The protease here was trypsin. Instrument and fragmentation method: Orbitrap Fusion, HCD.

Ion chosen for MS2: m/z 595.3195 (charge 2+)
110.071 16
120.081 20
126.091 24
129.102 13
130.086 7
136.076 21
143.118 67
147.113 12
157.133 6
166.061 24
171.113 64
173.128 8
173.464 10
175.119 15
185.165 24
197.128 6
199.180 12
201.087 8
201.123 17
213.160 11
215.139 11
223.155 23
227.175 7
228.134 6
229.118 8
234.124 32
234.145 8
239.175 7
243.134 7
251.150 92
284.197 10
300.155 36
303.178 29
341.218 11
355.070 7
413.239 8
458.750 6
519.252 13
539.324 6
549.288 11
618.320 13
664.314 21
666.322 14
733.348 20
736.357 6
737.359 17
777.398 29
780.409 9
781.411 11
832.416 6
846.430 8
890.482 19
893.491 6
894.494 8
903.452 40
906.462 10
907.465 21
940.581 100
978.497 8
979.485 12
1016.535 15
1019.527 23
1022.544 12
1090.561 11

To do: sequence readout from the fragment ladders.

A neutral mass of 1188.624 Da follows from the precursor at m/z 595.3195 with charge 2+.

y-ion ladder, read starting at the C-terminus, from H2O plus a proton (19.018):
y1 147.113: +128.095 = K
y2 234.145: +87.032 = S
y? 549.288: +315.143 = a gap that this step does not resolve
y? 664.314: +115.026 = D
y? 777.398: +113.084 = L/I
y? 890.482: +113.084 = L/I
y? 1019.527: +129.045 = E
y? 1090.561: +71.034 = A
From the last y ion to the intact peptide (MH+): 99.07 = V

b-ion series, N-terminus onward, starting at 1.007 (a proton):
b2 171.113: +170.106 = maybe A + V, or G + L/I; order not shown
b3 300.155: +129.042 = E
b4 413.239: +113.084 = L/I

Putting the steps together: VAELLD[315.143]SK. This is not a full sequence. L = Leu or Ile.

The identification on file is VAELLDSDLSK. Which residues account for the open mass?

The gap of 315.143 is SDL, calculated 315.143.
Peptide mass: 1188.624 Da (calculated).

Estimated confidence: 99%
Explained peaks:
143.12  a(2)
171.11  b(2)
300.16  b(3)
777.40  y(7)
1019.53  y(9)
664.31  y(6)
890.48  y(8)
129.10  y(1)-H2O
147.11  y(1)
549.29  y(5)
1090.56  y(10)
413.24  b(4)
234.15  y(2)
130.09  y(1)-NH3
Likely also present: AVIGLDVTDQR (2+, m/z 593.83): y(1) 175.12, b(3) 284.20, y(2) 303.18, b(4) 341.22, y(4) 519.25, y(5) 618.32, y(6) 733.35, y(7) 846.43, y(8) 903.45, y(9) 1016.54